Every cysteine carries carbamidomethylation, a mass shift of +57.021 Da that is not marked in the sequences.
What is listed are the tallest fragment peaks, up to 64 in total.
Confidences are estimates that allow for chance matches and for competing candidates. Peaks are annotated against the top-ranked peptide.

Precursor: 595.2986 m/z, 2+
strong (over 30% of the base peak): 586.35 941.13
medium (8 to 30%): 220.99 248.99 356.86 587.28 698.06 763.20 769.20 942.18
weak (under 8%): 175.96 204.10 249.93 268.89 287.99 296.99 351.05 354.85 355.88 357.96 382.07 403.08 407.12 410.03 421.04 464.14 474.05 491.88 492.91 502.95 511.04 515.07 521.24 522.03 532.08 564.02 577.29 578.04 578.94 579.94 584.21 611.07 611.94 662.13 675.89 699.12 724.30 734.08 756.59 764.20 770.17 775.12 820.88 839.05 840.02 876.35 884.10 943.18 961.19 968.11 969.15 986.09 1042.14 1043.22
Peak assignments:
- y3 +FGK, 351.05
- y4 +L, 464.14
- y5 +F, 611.07
- y6 +S, 698.06
- y7 +A, 769.20
- y8 +D, 884.10
- y9 +G, 941.13
- y10 +T, 1042.14
- b2 +FT, 248.99
- b4 +GD, 421.04
- b5 +A, 491.88
- b8 +SFL, 839.05
- b9 +F, 986.09
- b3-18, 287.99
- b4-18, 403.08
- b5-18, 474.05
- b9-18, 968.11
- a2, 220.99
- prec-18^2, 586.35
- y5+i, 611.94
- y7+i, 770.17
- b9-18+i, 969.15
Peptide candidates: {"FTGDASFLFGK": "99%"}
Mods: none; Chemical formula: C57H80N12O16; Monoisotopic mass: 1188.5815 Da; Residues whose order the peaks leave open: G10-K11

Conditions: Digestion was done with trypsin. These are CID spectra. The fragment scans are low resolution (about ±0.5 m/z).